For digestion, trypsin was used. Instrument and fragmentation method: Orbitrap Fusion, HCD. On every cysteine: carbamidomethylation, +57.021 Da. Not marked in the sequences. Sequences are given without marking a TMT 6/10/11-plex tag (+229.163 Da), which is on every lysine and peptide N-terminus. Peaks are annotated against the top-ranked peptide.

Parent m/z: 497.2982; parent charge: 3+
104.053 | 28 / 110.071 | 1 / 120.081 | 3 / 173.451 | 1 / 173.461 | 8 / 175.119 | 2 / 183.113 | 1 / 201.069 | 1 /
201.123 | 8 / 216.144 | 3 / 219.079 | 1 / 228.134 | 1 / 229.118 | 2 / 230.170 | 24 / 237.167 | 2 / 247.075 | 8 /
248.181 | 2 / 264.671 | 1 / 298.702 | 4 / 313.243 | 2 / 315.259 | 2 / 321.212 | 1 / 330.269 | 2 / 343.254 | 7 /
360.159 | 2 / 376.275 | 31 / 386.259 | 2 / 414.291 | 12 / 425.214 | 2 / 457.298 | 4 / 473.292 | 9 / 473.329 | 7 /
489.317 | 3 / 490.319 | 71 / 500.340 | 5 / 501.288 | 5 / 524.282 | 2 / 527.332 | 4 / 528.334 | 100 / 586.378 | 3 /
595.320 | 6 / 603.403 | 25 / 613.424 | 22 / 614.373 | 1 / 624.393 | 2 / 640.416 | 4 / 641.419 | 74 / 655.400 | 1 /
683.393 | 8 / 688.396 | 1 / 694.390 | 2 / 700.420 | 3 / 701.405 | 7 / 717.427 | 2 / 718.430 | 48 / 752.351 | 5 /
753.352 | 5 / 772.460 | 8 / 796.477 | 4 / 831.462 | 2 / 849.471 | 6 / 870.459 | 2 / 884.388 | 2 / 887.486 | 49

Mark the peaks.
104.05 immonium M, 201.12 internal DL-28, 219.08 internal MD-28, 228.13 internal NI, 229.12 internal DL, 230.17 intact tag, 247.08 internal MD, 315.26 a1, 343.25 b1, 360.16 internal IMD, 376.28 y1, 414.29 b2, 473.29 y2-17, 490.32 y2, 500.34 a3, 528.33 b3, 586.38 y3-17, 603.40 y3, 613.42 a4, 624.39 b4-17, 641.42 b4, 700.42 y4-18, 701.41 y4-17, 718.43 y4, 772.46 b5, 831.46 y5-18, 849.47 y5, 870.46 b6-17, 887.49 b6

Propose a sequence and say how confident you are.
LANIMDLNK (0.99)

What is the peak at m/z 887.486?
m/z 887.486, ion b6, the first 6 residues (LANIMD), charge 1+.

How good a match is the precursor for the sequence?
Error -0.8 ppm vs. calculated m/z 497.2986.

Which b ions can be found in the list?
b1, b2, b3, b4, b5 and b6.